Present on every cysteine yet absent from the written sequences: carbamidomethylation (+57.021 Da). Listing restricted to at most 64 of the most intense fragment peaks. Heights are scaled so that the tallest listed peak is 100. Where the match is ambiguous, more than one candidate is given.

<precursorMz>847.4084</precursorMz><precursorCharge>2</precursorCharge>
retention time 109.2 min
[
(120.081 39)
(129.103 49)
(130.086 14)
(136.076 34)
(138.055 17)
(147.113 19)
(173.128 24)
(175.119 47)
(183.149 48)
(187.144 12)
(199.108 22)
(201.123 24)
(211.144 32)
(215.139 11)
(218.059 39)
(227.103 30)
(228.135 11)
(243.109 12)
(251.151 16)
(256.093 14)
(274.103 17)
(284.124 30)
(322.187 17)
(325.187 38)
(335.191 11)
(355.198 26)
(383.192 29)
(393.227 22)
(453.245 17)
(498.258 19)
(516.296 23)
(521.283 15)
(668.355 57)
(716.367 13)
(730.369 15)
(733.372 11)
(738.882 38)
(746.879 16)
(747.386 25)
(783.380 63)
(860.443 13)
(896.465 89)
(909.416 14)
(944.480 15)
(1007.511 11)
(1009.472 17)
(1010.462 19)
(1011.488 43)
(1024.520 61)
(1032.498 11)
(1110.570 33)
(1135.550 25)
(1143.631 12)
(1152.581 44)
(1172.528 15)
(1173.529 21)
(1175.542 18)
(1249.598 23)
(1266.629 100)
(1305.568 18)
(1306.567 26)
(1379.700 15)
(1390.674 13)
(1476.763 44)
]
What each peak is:
y1 +R 175.119
y2 +F 322.187
y3 +A 393.227
y4 +Q 521.283
y5 +F 668.355
y6 +D 783.380
y7 +I 896.465
y8 +Q 1024.520
y9 +Q 1152.581
y10 +N 1266.629
y11 +L 1379.700
y12 +P 1476.763
y12++ 738.882
b2 +GC 218.059
b10 1173.529
y9-NH3 1135.550
y10-NH3 1249.598
y12-NH3++ 730.369
int PL-CO 183.149
int PL 211.144
int LN 228.135
int NQ 243.109
int PLN 325.187
int PLNQ 453.245
immonium F 120.081
Putative peptide: GCPLNQQIDFQAFR (high)
Theoretical neutral mass: 1692.8042 Da
Mass error: -1.2 ppm
Share of listed intensity explained: 54%
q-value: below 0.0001
Residues the ladder does not order: G1-C2

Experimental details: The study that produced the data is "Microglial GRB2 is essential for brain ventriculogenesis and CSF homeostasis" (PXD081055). Sample species: Mus musculus. Experimental condition: material: whole brain; genotype: microglia-specific Grb2 knockout (Cx3cr1-Cre Grb2 fl/fl); health: hydrocephalus. Peptides were generated by digestion with trypsin. Instrument = Q Exactive Plus; fragmentation = HCD.